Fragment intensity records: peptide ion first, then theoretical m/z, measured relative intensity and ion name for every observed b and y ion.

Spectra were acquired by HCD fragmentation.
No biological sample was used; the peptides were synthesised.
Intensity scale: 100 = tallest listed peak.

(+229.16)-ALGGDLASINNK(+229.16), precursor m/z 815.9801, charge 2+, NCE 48
301.207 → 99 b1, 376.276 → 21 y1, 414.291 → 28 b2, 471.313 → 14 b3,
490.319 → 11 y2, 528.334 → 9 b4, 604.362 → 11 y3, 643.361 → 100 b5,
717.446 → 2 y4, 756.445 → 19 b6, 804.478 → 2 y5, 827.482 → 12 b7,
914.514 → 5 b8

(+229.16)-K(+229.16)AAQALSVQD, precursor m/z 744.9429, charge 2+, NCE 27
262.103 → 36 y2, 361.172 → 8 y3, 448.204 → 3 y4, 464.803 → 31 b5++,
521.345 → 66 b6++, 561.288 → 2 y5, 564.861 → 100 b7++, 587.428 → 5 b1,
614.395 → 59 b8++, 632.325 → 1 y6, 658.465 → 3 b2, 678.424 → 72 b9++,
729.502 → 3 b3, 857.561 → 4 b4, 928.598 → 6 b5, 1041.682 → 10 b6,
1128.714 → 8 b7, 1227.782 → 7 b8

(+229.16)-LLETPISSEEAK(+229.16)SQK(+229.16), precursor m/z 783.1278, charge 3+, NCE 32
343.254 → 83 b1, 376.276 → 33 y1, 456.338 → 46 b2, 474.816 → 14 y4++,
504.334 → 14 y2, 510.334 → 47 y5++, 574.856 → 35 y6++, 585.381 → 78 b3,
591.366 → 40 y3, 639.377 → 6 y7++, 682.893 → 12 y8++, 686.429 → 74 b4,
726.409 → 25 y9++, 831.477 → 100 y11++, 879.008 → 21 b12++, 882.001 → 49 y12++,
896.565 → 11 b6, 922.524 → 10 b13++, 946.522 → 33 y13++, 948.624 → 10 y4,
983.597 → 7 b7, 986.554 → 14 b14++, 1003.065 → 56 y14++, 1019.661 → 10 y5,
1070.630 → 3 b8, 1148.704 → 7 y6, 1199.672 → 7 b9, 1277.747 → 4 y7,
1328.715 → 10 b10, 1364.779 → 6 y8, 1399.752 → 3 b11, 1451.811 → 8 y9,
1661.947 → 7 y11

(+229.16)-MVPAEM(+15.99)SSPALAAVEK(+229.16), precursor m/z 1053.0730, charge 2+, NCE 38
361.211 → 100 b1, 376.276 → 28 y1, 460.279 → 73 b2, 505.318 → 20 y2,
557.332 → 2 b3, 604.387 → 12 y3, 628.369 → 7 b4, 675.424 → 14 y4,
746.461 → 13 y5, 757.412 → 8 b5, 859.545 → 5 y6, 930.582 → 2 y7,
1027.635 → 15 y8, 1078.511 → 2 b8, 1114.667 → 5 y9, 1201.699 → 3 y10

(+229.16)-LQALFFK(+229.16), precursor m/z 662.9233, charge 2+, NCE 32
343.254 → 100 b1, 376.276 → 54 y1, 471.313 → 81 b2, 523.344 → 56 y2,
542.350 → 67 b3, 655.434 → 77 b4, 670.413 → 86 y3, 783.497 → 53 y4,
802.502 → 56 b5, 854.534 → 60 y5, 949.571 → 23 b6, 982.592 → 81 y6

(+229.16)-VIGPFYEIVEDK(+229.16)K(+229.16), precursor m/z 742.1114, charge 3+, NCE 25
329.239 → 26 b1, 367.270 → 100 y2++, 376.276 → 9 y1, 424.784 → 13 y3++,
442.323 → 15 b2, 489.305 → 9 y4++, 499.344 → 8 b3, 538.839 → 11 y5++,
595.381 → 14 y6++, 733.534 → 2 y2, 743.465 → 8 b5, 863.495 → 13 y10++,
892.006 → 35 y11++, 906.529 → 3 b6, 925.029 → 12 b12++, 948.548 → 52 y12++,
977.603 → 9 y4, 1076.672 → 6 y5, 1376.766 → 7 b10, 1491.793 → 24 b11

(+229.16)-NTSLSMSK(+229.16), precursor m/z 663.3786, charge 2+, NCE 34
344.213 → 91 b1, 376.276 → 61 y1, 445.261 → 58 b2, 463.308 → 60 y2,
532.293 → 66 b3, 594.348 → 47 y3, 645.377 → 75 b4, 681.380 → 100 y4,
732.409 → 50 b5, 794.464 → 41 y5, 863.449 → 30 b6, 881.496 → 66 y6,
950.481 → 26 b7, 982.544 → 53 y7

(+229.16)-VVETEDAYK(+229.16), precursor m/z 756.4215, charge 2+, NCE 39
329.239 → 100 b1, 376.276 → 60 y1, 428.307 → 40 b2, 539.339 → 22 y2,
557.350 → 32 b3, 610.376 → 53 y3, 658.397 → 8 b4, 725.403 → 41 y4,
787.440 → 7 b5, 854.446 → 5 y5, 902.467 → 29 b6, 955.493 → 9 y6,
973.504 → 8 b7, 1084.536 → 4 y7, 1183.604 → 4 y8